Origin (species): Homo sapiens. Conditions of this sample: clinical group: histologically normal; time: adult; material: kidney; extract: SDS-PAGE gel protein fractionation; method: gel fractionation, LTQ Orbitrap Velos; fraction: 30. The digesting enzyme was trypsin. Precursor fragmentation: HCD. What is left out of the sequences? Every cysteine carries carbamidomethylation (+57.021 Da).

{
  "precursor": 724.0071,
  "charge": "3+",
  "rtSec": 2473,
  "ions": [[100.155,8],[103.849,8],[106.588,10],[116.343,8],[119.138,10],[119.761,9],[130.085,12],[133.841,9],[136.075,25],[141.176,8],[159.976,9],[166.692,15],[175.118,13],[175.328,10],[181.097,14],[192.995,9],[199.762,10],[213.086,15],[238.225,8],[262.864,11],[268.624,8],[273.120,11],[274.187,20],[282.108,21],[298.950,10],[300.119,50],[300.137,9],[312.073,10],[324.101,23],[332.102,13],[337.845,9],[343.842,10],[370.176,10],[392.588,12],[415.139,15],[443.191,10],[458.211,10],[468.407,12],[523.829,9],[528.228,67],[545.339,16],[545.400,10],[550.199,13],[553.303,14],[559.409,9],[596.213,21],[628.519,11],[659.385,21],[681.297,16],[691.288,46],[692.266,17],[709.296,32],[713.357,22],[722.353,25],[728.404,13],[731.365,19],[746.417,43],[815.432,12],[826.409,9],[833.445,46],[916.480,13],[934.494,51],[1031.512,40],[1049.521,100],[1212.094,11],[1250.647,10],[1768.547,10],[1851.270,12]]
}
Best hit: YCGNTIPDSIDTSSNTAVVR (very high, 99%)
Modified residues: only the fixed ones
Elemental formula: C89H144N26O35S
Error: -0.6 ppm
Intensity explained: 65%
Backbone bonds with an ion: 11 of 19
Source protein: Cubilin (CUBN, O60494)
Location: 2410-2429
Measured neutral mass: 2168.999 Da
Residues the ladder does not order: Y1-C2, G3-T5, P7-I10, T16-V18
Ions assigned:
m/z 175.118: y1
m/z 274.187: y2
m/z 545.339: y5
m/z 659.385: y6
m/z 746.417: y7
m/z 833.445: y8
m/z 934.494: y9
m/z 1049.521: y10
m/z 731.365: y14++
m/z 324.101: b2
m/z 596.213: b5
m/z 709.296: b6
m/z 728.404: y7-H2O
m/z 815.432: y8-H2O
m/z 916.480: y9-H2O
m/z 1031.512: y10-H2O
m/z 722.353: y14-H2O++
m/z 691.288: b6-H2O
m/z 692.266: b6-NH3
m/z 681.297: a6
m/z 213.086: internal PD
m/z 273.120: internal GNT
m/z 282.108: internal PDS-H2O
m/z 300.119: internal PDS
m/z 332.102: internal CGN
m/z 528.228: internal PDSID
m/z 136.075: imm. Y